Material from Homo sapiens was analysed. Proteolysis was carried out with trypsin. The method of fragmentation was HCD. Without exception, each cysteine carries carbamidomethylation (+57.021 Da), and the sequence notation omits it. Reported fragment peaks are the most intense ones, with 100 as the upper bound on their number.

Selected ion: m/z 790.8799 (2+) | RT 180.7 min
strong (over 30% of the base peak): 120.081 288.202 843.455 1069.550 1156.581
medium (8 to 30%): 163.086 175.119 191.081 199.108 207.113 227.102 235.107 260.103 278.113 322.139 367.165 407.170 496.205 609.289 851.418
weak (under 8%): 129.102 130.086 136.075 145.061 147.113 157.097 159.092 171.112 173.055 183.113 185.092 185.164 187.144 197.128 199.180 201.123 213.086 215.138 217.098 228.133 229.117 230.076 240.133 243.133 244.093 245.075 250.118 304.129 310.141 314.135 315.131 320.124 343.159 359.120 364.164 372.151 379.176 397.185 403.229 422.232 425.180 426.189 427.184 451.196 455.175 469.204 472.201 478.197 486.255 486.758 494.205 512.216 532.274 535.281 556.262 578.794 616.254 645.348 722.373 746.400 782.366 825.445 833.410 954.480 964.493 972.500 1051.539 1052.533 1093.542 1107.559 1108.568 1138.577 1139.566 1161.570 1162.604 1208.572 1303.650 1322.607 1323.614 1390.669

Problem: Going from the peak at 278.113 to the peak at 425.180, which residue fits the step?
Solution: The residue mass of phenylalanine (F) is 147.068, which matches the gap of 147.067.

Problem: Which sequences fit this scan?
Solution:
1. [+43.0058]-FSFSPEPTLEDIR	99%

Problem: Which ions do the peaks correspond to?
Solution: 1069.550 (y9), 843.455 (y7), 120.081 (F immonium), 288.202 (y2), 1156.581 (y10), 260.103 (b2-18), 407.170 (b3-18), 278.113 (b2), 235.107 (internal-SF), 191.081 (b1), 163.086 (a1), 175.119 (y1), 322.139 (internal-SFS), 227.102 (internal-PE), 207.113 (internal-SF-28), 199.108 (internal-PT), 187.144 (internal-TL-28), 972.500 (y8), 425.180 (b3), 422.232 (y7^2), 215.138 (internal-TL), 512.216 (b4), 1390.669 (y12), 217.098 (internal-SF-18), 556.262 (internal-PTLED), 304.129 (internal-SFS-18), 535.281 (y9^2), 403.229 (y3), 243.133 (internal-LE), 532.274 (y4), 201.123 (internal-DI-28), 157.097 (internal-SP-28), 1052.533 (y9-17), 486.758 (y8^2), 645.348 (y5), 782.366 (precursor-17^2), 746.400 (y6), 1303.650 (y11), 185.092 (internal-SP), 197.128 (internal-TL-18), 825.445 (y7-18), 494.205 (b4-18), 171.112 (internal-PT-28), 578.794 (y10^2), 314.135 (internal-SPE), 397.185 (a3), 250.118 (a2), 1139.566 (y10-17), 1138.577 (y10-18), 245.075 (internal-ED), 1051.539 (y9-18), 229.117 (internal-DI), 954.480 (y8-18)

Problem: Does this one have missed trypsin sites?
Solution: Zero missed sites.

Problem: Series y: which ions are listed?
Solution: y1, y2, y3, y4, y5, y6, y7, y8, y9, y10, y11 and y12.

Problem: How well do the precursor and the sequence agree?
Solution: -4.2 ppm, based on a calculated m/z of 790.8832.

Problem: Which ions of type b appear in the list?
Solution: b1, b2, b3 and b4.